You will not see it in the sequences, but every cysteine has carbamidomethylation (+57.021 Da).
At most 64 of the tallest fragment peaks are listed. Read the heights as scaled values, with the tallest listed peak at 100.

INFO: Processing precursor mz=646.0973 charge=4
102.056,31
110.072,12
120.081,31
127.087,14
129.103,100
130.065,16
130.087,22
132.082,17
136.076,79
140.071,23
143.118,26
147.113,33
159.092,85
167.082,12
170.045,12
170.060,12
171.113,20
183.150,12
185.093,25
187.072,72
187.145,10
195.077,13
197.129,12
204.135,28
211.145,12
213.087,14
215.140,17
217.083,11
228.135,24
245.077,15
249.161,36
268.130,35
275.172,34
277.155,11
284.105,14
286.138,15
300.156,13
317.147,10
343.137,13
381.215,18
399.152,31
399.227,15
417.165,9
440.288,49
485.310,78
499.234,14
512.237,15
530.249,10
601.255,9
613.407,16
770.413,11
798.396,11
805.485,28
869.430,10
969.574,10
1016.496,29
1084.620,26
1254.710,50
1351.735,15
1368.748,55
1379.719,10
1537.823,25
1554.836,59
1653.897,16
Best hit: ETGELPSTLVWNGLDNNKKPLAGK
Reliability: 0.99
Mods: none; Molecular formula: C114H185N31O37; Explained intensity: 66%; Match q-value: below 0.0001; Order not fixed by the main ion series: E1-E4, P6-L9, G13-L14, N16-K18, P20-L21
Interpreted peaks: y1 = 147.113; y2 = 204.135; y3 = 275.172; y5 = 485.310; y6 = 613.407; y9 = 969.574; y10 = 1084.620; y12 = 1254.710; y13 = 1368.748; y14 = 1554.836; y15 = 1653.897; b4 = 417.165; b5 = 530.249; y1-H2O = 129.103; y1-NH3 = 130.087; y13-NH3 = 1351.735; y14-NH3 = 1537.823; b2-H2O = 213.087; b4-H2O = 399.152; b5-H2O = 512.237; a1 = 102.056; int. GL-CO = 143.118; int. PS-H2O = 167.082; int. GL = 171.113; int. LP-CO = 183.150; int. PS = 185.093; int. GE = 187.072; int. TL-CO = 187.145; int. TL-H2O = 197.129; int. LP = 211.145; int. TL = 215.140; int. PST-H2O = 268.130; int. PST = 286.138; int. GEL = 300.156; int. LPST = 399.227; W immonium = 159.092

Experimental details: The sample: material: cell pellet. Enzyme used for proteolysis: trypsin. MS/MS acquired on Q Exactive.